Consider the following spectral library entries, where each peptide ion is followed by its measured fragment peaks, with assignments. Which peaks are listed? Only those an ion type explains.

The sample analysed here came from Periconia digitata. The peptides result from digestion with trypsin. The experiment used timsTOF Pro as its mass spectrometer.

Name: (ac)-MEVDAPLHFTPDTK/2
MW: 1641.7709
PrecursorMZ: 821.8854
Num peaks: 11
402.17 15 b3
460.23 25 y4
517.20 32 b4
588.23 21 b5
708.35 15 y6
845.41 10 y7
1055.55 38 y9
1082.48 13 b9
1126.57 33 y10
1340.68 35 y12
1642.77 999 precursor
Posterior probability: 0.99